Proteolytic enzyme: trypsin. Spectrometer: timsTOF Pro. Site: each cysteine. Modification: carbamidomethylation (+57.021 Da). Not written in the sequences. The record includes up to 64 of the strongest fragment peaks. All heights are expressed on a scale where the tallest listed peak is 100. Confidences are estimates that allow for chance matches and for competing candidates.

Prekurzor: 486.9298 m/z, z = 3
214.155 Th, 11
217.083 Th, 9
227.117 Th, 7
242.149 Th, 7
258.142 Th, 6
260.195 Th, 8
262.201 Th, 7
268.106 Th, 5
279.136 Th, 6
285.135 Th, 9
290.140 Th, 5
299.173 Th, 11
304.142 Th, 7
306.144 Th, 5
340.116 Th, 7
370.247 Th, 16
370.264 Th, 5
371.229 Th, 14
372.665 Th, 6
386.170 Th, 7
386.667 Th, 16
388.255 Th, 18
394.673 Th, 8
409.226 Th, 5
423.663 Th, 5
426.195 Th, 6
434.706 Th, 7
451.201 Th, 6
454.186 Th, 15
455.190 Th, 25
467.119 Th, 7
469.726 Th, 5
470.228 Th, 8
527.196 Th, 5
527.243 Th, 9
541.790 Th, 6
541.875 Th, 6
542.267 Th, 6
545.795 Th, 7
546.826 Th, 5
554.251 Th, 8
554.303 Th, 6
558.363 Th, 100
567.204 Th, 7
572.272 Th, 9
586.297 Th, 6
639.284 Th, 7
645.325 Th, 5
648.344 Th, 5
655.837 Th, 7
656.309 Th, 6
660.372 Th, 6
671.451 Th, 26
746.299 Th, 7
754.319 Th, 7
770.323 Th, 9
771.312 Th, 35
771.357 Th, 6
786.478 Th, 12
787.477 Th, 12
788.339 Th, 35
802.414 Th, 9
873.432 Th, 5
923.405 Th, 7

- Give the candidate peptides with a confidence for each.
  WFHTTDLGIQLK
Match confidence: 99%

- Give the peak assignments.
  260.195: y2, 299.173: int. GIQ, 370.247: y3-H2O, 371.229: y3-NH3, 388.255: y3, 394.673: b6++, 455.190: int. HTTD, 554.251: b4-H2O, 554.303: y10-H2O++, 558.363: y5, 572.272: b4, 671.451: y6, 770.323: b6-H2O, 786.478: y7, 788.339: b6

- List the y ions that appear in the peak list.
  y2, y3, y5, y6 and y7.